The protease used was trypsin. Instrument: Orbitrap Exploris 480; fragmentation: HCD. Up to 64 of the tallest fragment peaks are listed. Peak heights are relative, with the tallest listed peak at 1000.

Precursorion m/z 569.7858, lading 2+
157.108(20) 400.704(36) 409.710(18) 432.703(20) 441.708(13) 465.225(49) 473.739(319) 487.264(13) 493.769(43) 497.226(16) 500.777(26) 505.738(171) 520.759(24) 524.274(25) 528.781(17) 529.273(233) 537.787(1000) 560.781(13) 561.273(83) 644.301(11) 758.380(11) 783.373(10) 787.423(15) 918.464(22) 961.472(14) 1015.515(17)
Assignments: b5 at 561.273; b7++ at 432.703; y7-CH4SO at 787.423; y8-CH4SO at 918.464; b6-CH4SO at 644.301; parent-CH4SO++ at 537.787; parent-H2O++ at 560.781
Matches:
#1 RMAMAM(+15.99)RQK 0.70
#2 RMAM(+15.99)AMRQK 0.10
#3 RM(+15.99)AMAMRQK 0.05
The doubt is over which residue is modified.